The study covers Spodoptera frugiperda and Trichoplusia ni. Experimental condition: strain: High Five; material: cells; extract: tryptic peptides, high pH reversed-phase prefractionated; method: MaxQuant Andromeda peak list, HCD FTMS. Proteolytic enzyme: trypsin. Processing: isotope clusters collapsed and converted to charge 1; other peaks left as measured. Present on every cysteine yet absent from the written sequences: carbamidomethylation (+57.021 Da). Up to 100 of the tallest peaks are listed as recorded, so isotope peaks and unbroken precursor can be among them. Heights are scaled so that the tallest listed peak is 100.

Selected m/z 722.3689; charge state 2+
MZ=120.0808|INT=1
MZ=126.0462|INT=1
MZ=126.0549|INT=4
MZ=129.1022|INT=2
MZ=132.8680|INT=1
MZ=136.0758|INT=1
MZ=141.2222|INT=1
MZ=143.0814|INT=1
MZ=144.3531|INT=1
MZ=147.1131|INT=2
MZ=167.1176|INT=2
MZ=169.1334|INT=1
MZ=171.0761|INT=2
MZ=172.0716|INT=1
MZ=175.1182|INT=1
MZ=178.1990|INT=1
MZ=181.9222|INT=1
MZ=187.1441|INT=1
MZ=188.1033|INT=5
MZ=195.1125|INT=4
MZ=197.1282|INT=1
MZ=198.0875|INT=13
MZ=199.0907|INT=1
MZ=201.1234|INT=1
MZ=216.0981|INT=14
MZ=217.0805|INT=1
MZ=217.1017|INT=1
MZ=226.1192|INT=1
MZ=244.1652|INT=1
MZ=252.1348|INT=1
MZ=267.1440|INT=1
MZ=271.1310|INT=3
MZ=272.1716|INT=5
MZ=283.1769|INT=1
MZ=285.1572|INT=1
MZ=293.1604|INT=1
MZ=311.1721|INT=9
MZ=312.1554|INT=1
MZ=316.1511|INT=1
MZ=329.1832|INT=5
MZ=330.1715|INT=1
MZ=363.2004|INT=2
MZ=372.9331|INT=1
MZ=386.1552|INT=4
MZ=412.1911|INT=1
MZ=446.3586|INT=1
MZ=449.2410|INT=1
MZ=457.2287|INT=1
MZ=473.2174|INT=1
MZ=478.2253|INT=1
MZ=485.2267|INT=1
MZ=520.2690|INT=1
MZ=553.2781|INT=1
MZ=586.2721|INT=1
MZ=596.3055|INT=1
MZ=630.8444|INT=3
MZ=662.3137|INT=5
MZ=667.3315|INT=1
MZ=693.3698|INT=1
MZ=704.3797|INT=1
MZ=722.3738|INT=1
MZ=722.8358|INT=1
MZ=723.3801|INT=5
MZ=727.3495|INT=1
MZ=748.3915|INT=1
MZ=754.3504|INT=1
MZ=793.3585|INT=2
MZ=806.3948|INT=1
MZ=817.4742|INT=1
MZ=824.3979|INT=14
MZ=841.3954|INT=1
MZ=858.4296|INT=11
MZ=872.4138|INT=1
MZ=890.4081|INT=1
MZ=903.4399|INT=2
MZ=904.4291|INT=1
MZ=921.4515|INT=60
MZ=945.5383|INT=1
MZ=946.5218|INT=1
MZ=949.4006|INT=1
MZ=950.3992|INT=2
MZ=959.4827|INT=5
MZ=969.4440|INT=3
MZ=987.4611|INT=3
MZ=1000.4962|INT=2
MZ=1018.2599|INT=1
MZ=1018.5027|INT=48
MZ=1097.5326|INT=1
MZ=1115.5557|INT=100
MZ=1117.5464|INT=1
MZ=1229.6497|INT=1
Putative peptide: NTIPPPPMFSSQK (0.99)
PTMs: none
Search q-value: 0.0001
Source protein: Uncharacterized protein LOC113508942 isoform X1 (LOC113508942, A0A7E5X5Q3)
Precursor neutral mass: 1442.723 Da
Order not shown by the fragments: N1-T2, S10-Q12
Explained peaks:
1115.5557,y10
921.4515,y8
1018.5027,y9
216.0981,b2
824.3979,y7
198.0875,b2-H2O
311.1721,b3-H2O
329.1832,b3
188.1033,a2
195.1125,internal-PP
147.1131,y1
903.4399,y8-H2O
1000.4962,y9-H2O
129.1022,y1-H2O
167.1176,internal-PP-CO
904.4291,y8-NH3
217.1017,b2 isotope
722.3738,precursor 2+
596.3055,y5
667.3315,internal-PPPPMF
312.1554,b3-NH3
727.3495,y6
806.3948,y7-H2O
199.0907,b2-H2O isotope
120.0808,immonium F
449.2410,y4